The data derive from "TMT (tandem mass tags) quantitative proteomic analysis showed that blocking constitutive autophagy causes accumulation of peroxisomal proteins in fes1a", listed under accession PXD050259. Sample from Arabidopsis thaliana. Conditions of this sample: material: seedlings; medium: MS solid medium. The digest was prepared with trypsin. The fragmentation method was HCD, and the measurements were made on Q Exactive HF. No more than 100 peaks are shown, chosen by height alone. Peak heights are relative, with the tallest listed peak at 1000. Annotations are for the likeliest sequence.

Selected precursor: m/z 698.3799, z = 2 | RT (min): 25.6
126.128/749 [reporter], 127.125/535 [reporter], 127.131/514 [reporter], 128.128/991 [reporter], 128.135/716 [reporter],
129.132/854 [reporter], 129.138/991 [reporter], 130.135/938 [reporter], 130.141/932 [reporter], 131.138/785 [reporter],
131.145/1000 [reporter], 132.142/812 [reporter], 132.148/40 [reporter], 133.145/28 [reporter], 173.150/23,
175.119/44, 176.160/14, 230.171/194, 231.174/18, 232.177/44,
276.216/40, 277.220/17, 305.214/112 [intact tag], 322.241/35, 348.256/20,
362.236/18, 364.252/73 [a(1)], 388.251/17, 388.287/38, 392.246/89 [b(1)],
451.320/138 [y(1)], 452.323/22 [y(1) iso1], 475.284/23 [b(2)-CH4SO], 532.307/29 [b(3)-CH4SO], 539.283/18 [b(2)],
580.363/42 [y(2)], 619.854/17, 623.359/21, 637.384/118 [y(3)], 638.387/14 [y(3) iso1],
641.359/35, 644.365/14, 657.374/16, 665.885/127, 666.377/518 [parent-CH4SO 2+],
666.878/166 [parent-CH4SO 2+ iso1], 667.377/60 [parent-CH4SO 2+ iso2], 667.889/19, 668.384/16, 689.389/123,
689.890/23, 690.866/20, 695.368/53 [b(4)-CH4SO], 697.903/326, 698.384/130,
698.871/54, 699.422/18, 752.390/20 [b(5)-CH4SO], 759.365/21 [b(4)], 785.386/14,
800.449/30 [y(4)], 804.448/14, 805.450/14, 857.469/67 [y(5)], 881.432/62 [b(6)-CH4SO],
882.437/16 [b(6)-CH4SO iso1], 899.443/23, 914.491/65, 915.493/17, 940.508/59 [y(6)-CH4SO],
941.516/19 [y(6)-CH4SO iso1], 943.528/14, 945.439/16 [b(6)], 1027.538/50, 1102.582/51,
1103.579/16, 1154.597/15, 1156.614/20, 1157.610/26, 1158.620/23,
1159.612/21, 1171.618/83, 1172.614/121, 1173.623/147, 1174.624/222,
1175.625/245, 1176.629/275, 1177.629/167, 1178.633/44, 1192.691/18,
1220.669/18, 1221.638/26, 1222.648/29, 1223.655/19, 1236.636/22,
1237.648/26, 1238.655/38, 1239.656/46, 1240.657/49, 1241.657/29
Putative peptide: (+304.21)-SM(+15.99)GYGEK(+304.21)
Est. probability: 90%
PTMs: a TMTpro tag on the N-terminus, oxidation on M2 and a TMTpro tag on K7; Chemical formula: C48[13C]14H100N10[15N]4O19S; Error: +6.6 ppm; Bond coverage: 6 of 6; Neutral mass: 1394.745 Da